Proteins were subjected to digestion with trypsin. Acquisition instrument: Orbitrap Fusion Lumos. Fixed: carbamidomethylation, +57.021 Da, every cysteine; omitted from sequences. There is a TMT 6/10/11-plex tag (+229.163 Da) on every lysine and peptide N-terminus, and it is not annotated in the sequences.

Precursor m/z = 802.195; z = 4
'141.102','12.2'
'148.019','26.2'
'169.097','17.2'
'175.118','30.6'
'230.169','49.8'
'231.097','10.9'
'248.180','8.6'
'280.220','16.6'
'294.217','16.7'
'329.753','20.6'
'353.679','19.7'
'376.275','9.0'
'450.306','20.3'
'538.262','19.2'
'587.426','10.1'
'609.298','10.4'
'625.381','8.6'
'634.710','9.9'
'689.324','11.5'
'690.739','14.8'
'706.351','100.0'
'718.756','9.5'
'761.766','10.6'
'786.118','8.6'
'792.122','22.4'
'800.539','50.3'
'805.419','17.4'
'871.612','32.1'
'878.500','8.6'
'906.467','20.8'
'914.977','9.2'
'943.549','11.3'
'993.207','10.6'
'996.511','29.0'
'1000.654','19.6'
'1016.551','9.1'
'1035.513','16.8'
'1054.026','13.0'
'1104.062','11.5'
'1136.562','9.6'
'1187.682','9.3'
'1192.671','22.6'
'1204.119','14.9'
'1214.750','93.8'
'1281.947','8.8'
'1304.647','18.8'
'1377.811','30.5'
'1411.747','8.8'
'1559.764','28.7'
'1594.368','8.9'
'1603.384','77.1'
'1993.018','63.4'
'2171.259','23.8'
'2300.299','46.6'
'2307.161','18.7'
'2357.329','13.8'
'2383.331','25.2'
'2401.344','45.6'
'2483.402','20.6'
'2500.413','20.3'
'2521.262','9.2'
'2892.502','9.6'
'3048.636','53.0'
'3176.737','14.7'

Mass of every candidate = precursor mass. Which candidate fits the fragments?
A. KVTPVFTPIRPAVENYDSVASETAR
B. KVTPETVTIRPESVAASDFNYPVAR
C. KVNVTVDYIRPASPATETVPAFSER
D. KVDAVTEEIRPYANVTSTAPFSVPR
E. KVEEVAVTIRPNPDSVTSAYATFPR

Answer: C

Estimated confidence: very strong, 99%
Assignments: y1 (175.12); y4 (538.26); y5 (609.30); y6 (706.35); y6^2 (353.68); y7 (805.42); y8 (906.47); y9 (1035.51); y10 (1136.56); y12 (1304.65); y15 (1559.76); y17^2 (914.98); y18^2 (996.51); y19^2 (1054.03); y21 (2307.16); b1 (587.43); b1^2 (294.22); b3 (800.54); b4^2 (450.31); b5 (1000.65); b7 (1214.75); b8 (1377.81); b13^3 (634.71); b15^3 (690.74); b16 (2171.26); b17 (2300.30); b18 (2401.34); b19 (2500.41); y6-17 (689.32); b18-18 (2383.33); b18-17^2 (1192.67); b19-17 (2483.40); parent^2 (1603.38); internal PA-28 (141.10); internal PA (169.10); internal TE (231.10); whole tag (230.17)